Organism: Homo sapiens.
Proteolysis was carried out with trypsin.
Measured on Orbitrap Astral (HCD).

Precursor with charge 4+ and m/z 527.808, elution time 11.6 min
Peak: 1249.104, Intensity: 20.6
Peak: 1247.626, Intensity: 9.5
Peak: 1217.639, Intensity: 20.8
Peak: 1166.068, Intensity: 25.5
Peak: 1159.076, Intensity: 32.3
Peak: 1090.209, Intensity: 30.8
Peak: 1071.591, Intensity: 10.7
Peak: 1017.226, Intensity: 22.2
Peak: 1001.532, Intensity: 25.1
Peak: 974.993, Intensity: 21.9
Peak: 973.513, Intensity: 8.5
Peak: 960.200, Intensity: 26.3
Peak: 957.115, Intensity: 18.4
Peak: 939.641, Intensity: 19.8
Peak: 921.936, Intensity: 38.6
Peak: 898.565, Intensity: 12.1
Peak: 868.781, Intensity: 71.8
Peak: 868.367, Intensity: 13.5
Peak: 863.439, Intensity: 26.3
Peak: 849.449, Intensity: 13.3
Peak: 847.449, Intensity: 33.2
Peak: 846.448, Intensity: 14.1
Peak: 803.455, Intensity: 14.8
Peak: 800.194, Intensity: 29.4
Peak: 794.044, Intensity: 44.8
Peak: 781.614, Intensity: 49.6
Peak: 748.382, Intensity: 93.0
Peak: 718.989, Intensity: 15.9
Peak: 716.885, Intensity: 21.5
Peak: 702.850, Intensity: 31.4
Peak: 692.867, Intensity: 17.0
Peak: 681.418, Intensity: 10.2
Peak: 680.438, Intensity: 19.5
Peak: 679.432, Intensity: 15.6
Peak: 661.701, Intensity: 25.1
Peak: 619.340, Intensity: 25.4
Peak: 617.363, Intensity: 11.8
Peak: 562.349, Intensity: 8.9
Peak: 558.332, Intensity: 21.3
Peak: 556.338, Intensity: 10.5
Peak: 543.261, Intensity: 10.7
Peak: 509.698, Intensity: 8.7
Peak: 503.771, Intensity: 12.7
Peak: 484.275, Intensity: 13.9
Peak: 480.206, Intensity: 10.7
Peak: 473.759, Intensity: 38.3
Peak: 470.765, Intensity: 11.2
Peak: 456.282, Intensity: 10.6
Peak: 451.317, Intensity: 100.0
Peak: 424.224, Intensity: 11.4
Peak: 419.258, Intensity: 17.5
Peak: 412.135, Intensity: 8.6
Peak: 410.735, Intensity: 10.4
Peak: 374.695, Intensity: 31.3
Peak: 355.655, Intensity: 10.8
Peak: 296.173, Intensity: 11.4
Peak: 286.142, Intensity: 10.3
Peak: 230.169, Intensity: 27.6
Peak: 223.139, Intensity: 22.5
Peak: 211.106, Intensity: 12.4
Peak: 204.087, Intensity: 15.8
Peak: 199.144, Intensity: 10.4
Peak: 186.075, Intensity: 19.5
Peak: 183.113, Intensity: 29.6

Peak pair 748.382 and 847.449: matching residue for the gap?
The interval measures 99.067 and matches valine (V), residue mass 99.068.

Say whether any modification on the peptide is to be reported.
Yes (a TMTpro tag on the N-terminus and a TMTpro tag on K14).

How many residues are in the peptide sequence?
Residue count: 14.

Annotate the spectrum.
451.317 -> y1; 679.432 -> y3; 419.258 -> b1; 619.340 -> b3; 748.382 -> b4; 847.449 -> b5; 1217.639 -> b9; 286.142 -> internal GDL

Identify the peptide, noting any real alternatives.
1. [TMTpro]-NAEEVVVGDLVEVK[TMTpro] (prob. 99%)